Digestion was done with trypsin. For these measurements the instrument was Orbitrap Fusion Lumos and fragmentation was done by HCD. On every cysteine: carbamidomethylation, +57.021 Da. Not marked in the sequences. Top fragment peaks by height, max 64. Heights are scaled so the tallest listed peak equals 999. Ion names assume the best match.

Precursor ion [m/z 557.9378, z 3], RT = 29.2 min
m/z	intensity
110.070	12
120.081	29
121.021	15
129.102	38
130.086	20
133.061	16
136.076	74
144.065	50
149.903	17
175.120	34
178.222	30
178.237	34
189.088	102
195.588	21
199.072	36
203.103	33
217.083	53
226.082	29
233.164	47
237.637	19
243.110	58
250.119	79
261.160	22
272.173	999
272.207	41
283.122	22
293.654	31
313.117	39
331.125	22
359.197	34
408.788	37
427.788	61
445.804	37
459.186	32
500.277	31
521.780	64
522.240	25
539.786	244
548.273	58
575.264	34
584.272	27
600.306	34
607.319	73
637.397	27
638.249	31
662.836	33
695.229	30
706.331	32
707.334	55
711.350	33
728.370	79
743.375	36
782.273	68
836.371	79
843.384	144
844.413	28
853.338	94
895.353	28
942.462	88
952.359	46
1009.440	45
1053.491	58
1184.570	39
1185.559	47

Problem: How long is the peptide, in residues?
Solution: The peptide has 14 residues.

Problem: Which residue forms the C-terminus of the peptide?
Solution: R, that is, arginine.

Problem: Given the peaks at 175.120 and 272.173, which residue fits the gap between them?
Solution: They sit 97.053 apart, and that matches proline (P) (residue mass 97.053).

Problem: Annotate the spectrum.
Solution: y1 = 175.120, a2 = 189.088, b2-H2O = 199.072, b2 = 217.083, y2 = 272.173, b3-H2O = 313.117, b3 = 331.125, b4 = 459.186, y4 = 500.277, y10^2 = 607.319, y11-NH3^2 = 662.836, y12^2 = 728.370, y6 = 743.375

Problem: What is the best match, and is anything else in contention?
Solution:
* DTNQVDQKDQLDPR, firm